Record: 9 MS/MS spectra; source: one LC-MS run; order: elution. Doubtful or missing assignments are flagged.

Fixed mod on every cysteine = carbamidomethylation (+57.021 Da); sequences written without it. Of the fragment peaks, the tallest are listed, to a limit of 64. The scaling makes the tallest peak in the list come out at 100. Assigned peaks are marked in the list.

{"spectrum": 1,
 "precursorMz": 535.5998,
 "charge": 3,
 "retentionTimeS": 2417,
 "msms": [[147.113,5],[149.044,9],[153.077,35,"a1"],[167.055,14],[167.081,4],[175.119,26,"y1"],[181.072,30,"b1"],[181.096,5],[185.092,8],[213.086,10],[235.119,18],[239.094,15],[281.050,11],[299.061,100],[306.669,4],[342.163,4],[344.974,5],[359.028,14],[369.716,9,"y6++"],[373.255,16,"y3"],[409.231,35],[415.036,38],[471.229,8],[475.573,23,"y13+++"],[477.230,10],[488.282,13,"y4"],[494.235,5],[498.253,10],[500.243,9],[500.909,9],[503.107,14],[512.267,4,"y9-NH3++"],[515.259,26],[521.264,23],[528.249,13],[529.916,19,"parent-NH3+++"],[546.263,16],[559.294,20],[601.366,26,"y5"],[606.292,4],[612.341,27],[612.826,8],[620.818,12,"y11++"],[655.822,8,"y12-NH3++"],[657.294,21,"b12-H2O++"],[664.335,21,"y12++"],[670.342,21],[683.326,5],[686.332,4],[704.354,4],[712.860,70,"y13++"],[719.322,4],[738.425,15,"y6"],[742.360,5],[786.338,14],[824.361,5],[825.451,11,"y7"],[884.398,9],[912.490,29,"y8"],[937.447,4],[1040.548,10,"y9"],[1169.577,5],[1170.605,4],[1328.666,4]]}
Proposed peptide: [Carbamyl]-HPSAEQSSHIDVVR
Chance of being right: 99%
Mass error: +4.5 ppm; Backbone bonds with an ion: 11 of 13; Residues whose order the peaks leave open: A4-E5

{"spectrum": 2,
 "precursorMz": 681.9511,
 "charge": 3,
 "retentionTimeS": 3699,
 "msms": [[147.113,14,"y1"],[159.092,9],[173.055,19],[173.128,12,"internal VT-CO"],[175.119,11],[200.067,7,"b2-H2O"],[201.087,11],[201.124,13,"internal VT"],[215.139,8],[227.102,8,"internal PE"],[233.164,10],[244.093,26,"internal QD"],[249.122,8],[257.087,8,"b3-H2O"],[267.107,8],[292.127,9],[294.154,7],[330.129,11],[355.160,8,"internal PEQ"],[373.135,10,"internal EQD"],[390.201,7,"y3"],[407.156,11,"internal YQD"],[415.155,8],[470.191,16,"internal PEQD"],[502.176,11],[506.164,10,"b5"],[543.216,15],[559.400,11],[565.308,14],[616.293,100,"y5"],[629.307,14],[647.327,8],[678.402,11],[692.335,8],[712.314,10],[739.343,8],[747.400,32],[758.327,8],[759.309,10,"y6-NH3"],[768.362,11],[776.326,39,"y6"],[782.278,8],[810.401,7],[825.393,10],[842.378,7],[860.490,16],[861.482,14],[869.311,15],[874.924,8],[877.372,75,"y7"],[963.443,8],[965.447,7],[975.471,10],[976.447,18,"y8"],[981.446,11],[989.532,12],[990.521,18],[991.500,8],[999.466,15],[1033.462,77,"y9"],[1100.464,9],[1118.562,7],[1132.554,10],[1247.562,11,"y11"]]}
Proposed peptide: [Carbamyl]-SSGCAYQDVGVTCPEQDK
Chance of being right: 99%
Mass error: +0.2 ppm; Backbone bonds with an ion: 9 of 17; Residues whose order the peaks leave open: S1-A5, Y6-Q7, D8-V9, P14-E15, Q16-D17

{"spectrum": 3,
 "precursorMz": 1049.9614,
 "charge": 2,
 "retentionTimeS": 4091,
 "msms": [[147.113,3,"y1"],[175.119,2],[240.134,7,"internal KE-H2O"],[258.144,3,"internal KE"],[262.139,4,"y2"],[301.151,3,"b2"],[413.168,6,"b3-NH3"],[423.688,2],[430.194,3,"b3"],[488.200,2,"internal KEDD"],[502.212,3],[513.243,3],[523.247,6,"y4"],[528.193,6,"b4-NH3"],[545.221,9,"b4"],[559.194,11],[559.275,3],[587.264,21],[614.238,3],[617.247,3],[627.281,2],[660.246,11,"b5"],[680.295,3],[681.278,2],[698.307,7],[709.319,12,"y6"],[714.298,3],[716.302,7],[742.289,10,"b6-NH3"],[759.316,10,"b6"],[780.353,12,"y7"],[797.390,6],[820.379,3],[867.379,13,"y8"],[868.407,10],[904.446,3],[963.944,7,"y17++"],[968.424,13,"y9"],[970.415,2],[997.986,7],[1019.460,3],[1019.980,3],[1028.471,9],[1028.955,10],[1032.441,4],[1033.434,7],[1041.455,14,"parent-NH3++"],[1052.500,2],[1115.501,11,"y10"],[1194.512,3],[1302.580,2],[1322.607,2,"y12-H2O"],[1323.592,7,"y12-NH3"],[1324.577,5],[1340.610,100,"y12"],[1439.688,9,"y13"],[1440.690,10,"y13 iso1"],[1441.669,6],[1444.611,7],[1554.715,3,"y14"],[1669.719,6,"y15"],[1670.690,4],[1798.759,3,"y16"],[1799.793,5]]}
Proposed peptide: [Carbamyl]-EKEDDVPQFTSAGENFDK
Chance of being right: 99%
Mass error: -2.1 ppm; Backbone bonds with an ion: 14 of 17; Residues whose order the peaks leave open: P7-Q8, G13-E14, N15-F16

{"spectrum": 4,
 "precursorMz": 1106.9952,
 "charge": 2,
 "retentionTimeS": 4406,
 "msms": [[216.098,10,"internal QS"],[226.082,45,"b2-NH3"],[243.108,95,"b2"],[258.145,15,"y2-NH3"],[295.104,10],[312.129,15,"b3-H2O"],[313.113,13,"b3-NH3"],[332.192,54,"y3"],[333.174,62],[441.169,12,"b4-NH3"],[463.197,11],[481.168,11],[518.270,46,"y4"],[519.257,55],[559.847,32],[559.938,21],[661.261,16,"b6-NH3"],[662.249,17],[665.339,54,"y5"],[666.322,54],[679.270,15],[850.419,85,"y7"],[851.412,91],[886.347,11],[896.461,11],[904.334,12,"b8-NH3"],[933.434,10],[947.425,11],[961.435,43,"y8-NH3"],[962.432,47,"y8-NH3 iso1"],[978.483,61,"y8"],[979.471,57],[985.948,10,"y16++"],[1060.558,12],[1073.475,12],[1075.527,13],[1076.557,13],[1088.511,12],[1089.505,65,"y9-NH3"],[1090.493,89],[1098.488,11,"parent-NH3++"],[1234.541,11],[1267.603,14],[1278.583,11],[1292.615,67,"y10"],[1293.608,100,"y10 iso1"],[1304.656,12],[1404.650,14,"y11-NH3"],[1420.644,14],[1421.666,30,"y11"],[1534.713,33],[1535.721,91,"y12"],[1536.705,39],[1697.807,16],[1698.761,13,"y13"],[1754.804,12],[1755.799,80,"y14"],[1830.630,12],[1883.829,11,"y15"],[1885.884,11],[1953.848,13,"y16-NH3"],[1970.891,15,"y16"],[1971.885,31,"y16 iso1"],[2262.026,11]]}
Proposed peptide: NQSQGYNQ[Deamidated]WQQGQFWGQK
Chance of being right: 50%
Next best: NQSQ[Deamidated]GYNQWQQGQFWGQK (confidence 15%); NQSQGYNQWQQGQ[Deamidated]FWGQK (confidence 10%); NQSQGYNQWQQ[Deamidated]GQFWGQK (confidence 5%); something unlisted (confidence 20%)
The peaks do not settle the modification site.

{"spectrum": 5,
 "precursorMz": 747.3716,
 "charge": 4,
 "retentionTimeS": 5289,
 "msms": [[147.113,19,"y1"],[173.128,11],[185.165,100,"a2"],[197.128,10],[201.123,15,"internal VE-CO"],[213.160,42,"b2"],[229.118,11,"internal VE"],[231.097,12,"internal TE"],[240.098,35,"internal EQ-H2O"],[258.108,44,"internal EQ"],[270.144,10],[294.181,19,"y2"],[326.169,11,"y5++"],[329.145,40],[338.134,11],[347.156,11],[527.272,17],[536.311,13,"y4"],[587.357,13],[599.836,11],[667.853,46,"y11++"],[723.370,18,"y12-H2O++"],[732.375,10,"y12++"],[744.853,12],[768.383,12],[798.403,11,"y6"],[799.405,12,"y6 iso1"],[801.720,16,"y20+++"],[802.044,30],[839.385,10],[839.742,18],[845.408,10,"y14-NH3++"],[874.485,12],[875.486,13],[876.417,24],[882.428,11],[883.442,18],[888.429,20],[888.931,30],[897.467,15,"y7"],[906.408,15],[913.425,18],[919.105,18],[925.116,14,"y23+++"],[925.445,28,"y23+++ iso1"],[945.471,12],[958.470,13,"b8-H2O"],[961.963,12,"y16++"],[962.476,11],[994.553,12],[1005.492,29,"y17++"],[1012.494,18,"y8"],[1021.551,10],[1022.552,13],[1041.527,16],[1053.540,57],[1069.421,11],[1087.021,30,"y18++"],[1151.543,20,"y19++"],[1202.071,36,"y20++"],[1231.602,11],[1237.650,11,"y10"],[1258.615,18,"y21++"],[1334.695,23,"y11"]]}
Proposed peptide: LVEQLTEYSTDKDEPPKDVFDELFK as its M+1 isotope
Chance of being right: 90%
Backbone bonds with an ion: 17 of 24; Residues whose order the peaks leave open: L1-V2, E3-Q4, T10-D13, P16-K17, E22-L23

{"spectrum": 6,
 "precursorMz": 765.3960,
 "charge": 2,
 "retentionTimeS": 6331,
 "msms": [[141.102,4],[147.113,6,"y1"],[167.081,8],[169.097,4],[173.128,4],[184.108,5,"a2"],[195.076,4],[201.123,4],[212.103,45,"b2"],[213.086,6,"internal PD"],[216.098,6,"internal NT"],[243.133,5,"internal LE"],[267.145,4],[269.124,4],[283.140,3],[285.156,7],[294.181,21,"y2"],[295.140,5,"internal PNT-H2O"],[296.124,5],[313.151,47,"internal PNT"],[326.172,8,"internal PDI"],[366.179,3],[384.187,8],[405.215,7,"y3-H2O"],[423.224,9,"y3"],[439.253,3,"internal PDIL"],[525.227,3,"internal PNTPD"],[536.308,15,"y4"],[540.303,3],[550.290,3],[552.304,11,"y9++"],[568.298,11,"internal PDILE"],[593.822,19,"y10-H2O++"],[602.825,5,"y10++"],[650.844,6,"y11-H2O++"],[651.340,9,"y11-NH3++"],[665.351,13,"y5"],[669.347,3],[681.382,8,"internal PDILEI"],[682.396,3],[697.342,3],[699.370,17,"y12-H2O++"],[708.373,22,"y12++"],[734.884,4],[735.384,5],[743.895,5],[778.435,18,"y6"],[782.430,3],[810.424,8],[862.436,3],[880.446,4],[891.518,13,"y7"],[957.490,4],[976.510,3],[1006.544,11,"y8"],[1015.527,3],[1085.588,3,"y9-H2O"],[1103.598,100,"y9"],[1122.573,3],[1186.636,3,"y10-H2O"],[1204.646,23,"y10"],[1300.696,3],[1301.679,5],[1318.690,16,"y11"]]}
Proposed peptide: [Carbamyl]-APNTPDILEIEFK
Chance of being right: 99%
Mass error: +0.1 ppm; Backbone bonds with an ion: 12 of 12; Residues whose order the peaks leave open: none

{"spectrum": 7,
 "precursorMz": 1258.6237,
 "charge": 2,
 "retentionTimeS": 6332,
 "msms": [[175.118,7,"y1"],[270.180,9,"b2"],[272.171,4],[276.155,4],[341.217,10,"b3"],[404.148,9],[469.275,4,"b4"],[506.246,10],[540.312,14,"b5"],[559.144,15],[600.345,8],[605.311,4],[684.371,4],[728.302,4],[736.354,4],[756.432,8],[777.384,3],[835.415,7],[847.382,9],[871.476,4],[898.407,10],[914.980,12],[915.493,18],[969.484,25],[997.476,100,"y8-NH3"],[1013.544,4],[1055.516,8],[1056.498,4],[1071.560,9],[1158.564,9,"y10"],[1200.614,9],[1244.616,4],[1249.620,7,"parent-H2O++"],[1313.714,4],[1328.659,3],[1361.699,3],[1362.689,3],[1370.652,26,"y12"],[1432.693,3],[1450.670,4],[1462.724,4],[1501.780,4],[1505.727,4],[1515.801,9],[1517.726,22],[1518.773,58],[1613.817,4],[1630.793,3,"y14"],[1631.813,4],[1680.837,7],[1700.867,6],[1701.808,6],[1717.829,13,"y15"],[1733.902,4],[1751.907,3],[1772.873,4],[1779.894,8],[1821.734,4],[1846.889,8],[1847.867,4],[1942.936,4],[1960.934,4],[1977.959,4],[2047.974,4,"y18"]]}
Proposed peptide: [Carbamyl]-LIAQACVSIFPDSGHFNVDNIR
Chance of being right: 90%
Mass error: +2.0 ppm; Backbone bonds with an ion: 9 of 21; Residues whose order the peaks leave open: L1-I2, C6-V7, I9-F10, P11-D12, S13-I21

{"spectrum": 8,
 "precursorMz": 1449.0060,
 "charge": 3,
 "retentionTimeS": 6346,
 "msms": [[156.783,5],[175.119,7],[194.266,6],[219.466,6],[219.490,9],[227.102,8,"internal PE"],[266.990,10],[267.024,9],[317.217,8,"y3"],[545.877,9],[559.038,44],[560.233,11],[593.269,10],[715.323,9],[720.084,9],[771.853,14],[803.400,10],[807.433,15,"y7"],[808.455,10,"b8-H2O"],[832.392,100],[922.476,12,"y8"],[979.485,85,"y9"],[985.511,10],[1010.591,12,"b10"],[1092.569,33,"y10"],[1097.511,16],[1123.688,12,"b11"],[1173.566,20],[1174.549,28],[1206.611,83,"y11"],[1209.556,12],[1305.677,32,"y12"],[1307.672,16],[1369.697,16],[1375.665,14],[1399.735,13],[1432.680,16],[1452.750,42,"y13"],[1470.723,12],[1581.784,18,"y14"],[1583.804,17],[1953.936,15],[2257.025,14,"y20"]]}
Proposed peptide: TASIKPEVALLDTQDMENMSDDDGWEFVNLGDQQSFGIK as its M+1 isotope
Chance of being right: 85%
Next best: TASIKPEVALLDTQ[Deamidated]DMENMSDDDGWEFVNLGDQQSFGIK (confidence 5%)
Either deamidation, or the instrument picked a heavier isotope.
Backbone bonds with an ion: 12 of 38; Residues whose order the peaks leave open: T1-L10, D12-M19, S20-W25, Q33-F36, G37-K39

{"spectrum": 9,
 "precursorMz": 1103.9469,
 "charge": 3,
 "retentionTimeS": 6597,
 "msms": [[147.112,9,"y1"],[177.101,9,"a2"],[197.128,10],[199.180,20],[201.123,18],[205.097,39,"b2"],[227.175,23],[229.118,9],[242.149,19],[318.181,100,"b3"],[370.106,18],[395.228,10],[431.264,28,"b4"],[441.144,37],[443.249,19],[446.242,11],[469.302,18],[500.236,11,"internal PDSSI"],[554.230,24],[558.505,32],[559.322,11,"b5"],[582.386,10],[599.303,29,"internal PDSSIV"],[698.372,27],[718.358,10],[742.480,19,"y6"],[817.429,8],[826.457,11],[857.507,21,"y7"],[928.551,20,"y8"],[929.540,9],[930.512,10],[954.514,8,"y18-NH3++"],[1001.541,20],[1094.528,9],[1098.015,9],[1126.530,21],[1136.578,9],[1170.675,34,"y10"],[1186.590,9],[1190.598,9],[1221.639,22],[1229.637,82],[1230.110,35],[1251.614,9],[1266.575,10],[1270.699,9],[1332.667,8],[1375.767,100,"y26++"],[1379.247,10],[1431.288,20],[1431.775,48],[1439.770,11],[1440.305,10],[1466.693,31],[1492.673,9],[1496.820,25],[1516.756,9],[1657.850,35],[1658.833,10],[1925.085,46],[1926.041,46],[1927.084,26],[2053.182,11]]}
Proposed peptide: GFIIQPDSSIVVKPISGESAIELADIQQILK as its M+1 isotope
Chance of being right: 80%
Next best: GFIIQ[Deamidated]PDSSIVVKPISGESAIELADIQQILK (confidence 10%)
Either deamidation, or the instrument picked a heavier isotope.

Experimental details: The sample derives from Homo sapiens. The sample: strain: NB4; material: cells; medium: RPMI-1640; method: label-free nanoLC-MS/MS, Q Exactive, Top10 HCD. The peptides come from proteins digested with trypsin. Fragmentation technique: HCD.